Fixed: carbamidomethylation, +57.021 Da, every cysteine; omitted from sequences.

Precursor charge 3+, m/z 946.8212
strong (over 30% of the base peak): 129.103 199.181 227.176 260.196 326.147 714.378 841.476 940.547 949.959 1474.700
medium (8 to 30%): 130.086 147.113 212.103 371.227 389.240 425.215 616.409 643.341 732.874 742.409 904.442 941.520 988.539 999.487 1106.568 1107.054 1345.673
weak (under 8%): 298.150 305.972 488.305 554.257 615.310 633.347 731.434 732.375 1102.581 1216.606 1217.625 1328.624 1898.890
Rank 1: ILASNKDVVPNNVEENNEQDKVEIK
Estimated probability: 99%
Mods: none
Calculated monoisotopic mass: 2837.4407 Da
Backbone bonds with an ion: 16 of 24
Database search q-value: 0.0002
Protein's organism: Clostridioides difficile
Observed mass: 2837.442 Da
Fragment annotation: y1 (147.11); y2 (260.20); y3 (389.24); y4 (488.31); y5 (616.41); y6 (731.43); y8 (988.54); y9 (1102.58); y10 (1216.61); y11 (1345.67); y12 (1474.70); y16 (1898.89); y16^2 (949.96); y17^2 (999.49); b2 (227.18); b7 (742.41); b8 (841.48); b9 (940.55); b12^2 (633.35); y1-H2O (129.10); y1-NH3 (130.09); y3-H2O (371.23); y11-NH3 (1328.62); a2 (199.18); int PN (212.10); int PNN (326.15); int VPNN (425.22); int PNNVE (554.26)

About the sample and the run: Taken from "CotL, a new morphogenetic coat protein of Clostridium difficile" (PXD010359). The material is from Clostridioides difficile 630. Sample details: strain: 630; material: spores; extract: total spore proteins, urea 8 M. Digestion enzyme: trypsin. Spectra were acquired by HCD fragmentation; the instrument was Q Exactive HF.